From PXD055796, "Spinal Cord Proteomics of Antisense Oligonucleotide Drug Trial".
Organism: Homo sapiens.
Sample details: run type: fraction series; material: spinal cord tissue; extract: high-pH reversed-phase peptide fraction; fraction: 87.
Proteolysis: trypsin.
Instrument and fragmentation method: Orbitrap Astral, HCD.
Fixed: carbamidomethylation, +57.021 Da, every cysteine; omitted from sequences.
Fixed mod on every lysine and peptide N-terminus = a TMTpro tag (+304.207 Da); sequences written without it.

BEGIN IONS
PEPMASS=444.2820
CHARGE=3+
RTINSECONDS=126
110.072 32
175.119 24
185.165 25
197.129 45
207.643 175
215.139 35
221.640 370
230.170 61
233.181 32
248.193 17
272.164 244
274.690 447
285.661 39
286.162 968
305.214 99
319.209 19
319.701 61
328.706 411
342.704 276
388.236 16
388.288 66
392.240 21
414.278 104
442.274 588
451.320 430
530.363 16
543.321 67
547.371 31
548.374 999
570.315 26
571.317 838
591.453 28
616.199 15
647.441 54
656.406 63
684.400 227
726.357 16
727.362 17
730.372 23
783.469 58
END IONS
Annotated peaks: [(548.37, "y2"), (274.69, "y2++"), (451.32, "y1"), (684.40, "b4"), (305.21, "whole tag"), (656.41, "a4"), (783.47, "b5"), (647.44, "y3"), (530.36, "y2-H2O")]
Matches: {"QPGPVPK": "fairly confident, 90%"}
Modifications: only the fixed ones
Molecular formula: C49[13C]14H105N11[15N]4O15
Monoisotopic mass: 1329.8266 Da
Mass error: -1.8 ppm
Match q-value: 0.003
Protein match: Wolframin (WFS1, O76024)
Position in protein: 215-221
Taxon: Homo sapiens
Neutral mass: 1329.824 Da
Peptide ends: one end was not made by the enzyme
Order taken from the database: Q1-P4